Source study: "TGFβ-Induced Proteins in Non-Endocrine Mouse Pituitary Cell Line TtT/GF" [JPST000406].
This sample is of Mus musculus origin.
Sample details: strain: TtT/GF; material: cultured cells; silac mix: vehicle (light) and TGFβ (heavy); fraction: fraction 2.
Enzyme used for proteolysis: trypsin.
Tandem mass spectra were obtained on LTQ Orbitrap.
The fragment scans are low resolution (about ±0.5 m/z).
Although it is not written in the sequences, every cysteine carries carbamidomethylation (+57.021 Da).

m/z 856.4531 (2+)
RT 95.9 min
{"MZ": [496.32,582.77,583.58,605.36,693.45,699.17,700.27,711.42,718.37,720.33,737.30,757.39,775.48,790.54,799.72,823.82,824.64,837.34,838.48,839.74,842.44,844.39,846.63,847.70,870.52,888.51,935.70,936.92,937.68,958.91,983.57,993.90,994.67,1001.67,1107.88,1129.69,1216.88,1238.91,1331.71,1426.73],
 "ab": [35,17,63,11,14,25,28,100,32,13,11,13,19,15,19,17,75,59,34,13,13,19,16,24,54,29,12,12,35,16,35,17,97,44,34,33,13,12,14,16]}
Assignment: GSLDTMLGLLQSDLSR(+6)
How sure: very strong, 99%
Mods: a heavy SILAC label on R16
Formula: C65[13C]6H124N20O26S
Calculated monoisotopic mass: 1710.8918 Da
Error: -0.1 ppm
Intensity explained: 72%
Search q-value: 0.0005
Protein: Transforming growth factor beta-1-induced transcript 1 protein (Tgfb1i1, Q62219)
Position in protein: 202-217
Taxon: Mus musculus
Order not fixed by the main ion series: G1-T5, L14-R16
Peak identities:
496.32  y4
583.58  y5
605.36  b6
693.45  y6-H2O
700.27  b7-H2O
711.42  y6
718.37  b7
757.39  b8-H2O
775.48  b8
824.64  y7
847.70  prec-H2O++
870.52  b9-H2O
888.51  b9
937.68  y8
983.57  b10-H2O
994.67  y9
1001.67  b10
1107.88  y10
1129.69  b11
1216.88  b12
1238.91  y11
1331.71  b13
1426.73  b14-H2O